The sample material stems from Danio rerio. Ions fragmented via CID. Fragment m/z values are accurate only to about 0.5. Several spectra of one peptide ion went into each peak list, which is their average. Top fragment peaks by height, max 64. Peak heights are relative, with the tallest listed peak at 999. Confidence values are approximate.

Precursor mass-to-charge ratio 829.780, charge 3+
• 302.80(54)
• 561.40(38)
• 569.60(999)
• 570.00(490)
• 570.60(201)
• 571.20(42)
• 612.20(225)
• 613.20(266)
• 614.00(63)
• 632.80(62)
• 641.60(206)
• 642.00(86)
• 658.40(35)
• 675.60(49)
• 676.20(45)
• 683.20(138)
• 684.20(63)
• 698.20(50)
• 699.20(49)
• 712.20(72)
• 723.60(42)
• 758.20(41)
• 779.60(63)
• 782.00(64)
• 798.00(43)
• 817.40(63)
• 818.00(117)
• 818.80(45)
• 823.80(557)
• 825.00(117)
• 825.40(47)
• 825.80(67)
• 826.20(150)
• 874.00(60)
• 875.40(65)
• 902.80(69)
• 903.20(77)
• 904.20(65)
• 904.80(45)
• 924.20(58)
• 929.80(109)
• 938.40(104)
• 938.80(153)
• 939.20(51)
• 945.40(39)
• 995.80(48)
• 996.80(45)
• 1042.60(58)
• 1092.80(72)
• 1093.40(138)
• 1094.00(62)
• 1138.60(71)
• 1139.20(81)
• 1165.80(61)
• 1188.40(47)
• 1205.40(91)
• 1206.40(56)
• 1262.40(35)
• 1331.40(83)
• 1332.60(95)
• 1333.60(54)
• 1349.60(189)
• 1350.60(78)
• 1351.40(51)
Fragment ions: [(612.20, "y5"), (683.20, "y6 +A"), (569.60, "y10^2"), (613.20, "y11^2 +S"), (641.60, "y12^2 +G"), (698.20, "y13^2 +L"), (676.20, "b7"), (1205.40, "b12"), (1262.40, "b13 +G"), (1349.60, "b14 +S"), (902.80, "b18^2"), (938.80, "b19^2 +A"), (1093.40, "b22^2 +PLV"), (1331.40, "b14-H2O"), (929.80, "b19-H2O^2 or b19-NH3^2"), (823.80, "prec-H2O^3"), (684.20, "y6+i"), (1206.40, "b12+i"), (1350.60, "b14+i")]
Call: VLSGFTADTSLLGSPPNFAPLVQR
Probability correct: 90%
Theoretical neutral mass: 2486.3169 Da | Explained intensity: 51%